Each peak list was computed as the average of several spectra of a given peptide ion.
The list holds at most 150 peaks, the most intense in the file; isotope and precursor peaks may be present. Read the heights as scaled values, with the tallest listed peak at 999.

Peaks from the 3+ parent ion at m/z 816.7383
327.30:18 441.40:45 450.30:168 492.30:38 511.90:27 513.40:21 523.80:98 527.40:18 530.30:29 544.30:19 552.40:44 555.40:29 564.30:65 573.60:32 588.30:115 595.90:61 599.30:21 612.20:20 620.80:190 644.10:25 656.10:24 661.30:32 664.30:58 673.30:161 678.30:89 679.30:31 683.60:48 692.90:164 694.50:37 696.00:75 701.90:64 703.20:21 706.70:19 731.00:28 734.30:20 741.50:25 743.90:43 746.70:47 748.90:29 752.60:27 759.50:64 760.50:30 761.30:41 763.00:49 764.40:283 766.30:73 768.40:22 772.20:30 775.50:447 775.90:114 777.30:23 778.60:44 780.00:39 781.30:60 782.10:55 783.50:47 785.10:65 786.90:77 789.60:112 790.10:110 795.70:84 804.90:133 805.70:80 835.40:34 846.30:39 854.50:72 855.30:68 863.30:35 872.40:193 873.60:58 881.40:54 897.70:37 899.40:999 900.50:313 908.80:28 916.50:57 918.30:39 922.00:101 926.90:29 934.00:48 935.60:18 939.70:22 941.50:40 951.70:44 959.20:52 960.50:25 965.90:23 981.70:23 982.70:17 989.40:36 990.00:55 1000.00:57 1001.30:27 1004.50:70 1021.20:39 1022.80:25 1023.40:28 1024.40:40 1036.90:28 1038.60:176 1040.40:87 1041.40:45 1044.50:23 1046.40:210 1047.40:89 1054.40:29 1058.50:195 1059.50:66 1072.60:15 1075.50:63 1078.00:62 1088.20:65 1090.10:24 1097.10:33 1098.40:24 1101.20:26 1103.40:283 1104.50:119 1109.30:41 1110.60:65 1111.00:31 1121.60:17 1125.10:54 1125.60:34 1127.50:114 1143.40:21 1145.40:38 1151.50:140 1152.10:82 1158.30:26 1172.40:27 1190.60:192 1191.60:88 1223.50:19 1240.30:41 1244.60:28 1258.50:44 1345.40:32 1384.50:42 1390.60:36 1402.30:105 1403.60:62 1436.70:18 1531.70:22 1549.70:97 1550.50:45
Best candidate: IDATENDISVSISGFPTIM[Oxidation]FFK
Estimated confidence: very high, 99%
Molecular formula: C111H170N24O36S; Theoretical neutral mass: 2447.1930 Da; Intensity explained: 48%; Source protein: Putative protein disulfide-isomerase C1F5.02 (SPAC1F5.02, Q10057); Organism: Schizosaccharomyces pombe
Peak annotations: y4 = 588.30; y7 = 899.40; y7^2+ = 450.30; y8 = 1046.40; y8^2+ = 523.80; y9 = 1103.40; y10 = 1190.60; y12 = 1390.60; b5 = 530.30; b8 = 872.40; b10 = 1058.50; b12 = 1258.50; b13^2+ = 673.30; b15 = 1549.70; b15^2+ = 775.50; b21^2+ = 1151.50; y7-H2O = 881.40; b10-H2O = 1040.40; b11-H2O = 1127.50; b12-H2O^2+ = 620.80; b14-H2O^2+ = 692.90; b18-H2O^2+ = 922.00; b8 M+1 = 873.60; y7 M+1 = 900.50; y8 M+1 = 1047.40; b10 M+1 = 1059.50; y9 M+1 = 1104.50; y10 M+1 = 1191.60; b15 M+1 = 1550.50

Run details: Sampled organism(s): Schizosaccharomyces pombe. Fragmentation used: CID. Fragments were measured at unit resolution, so match them within 0.5 m/z.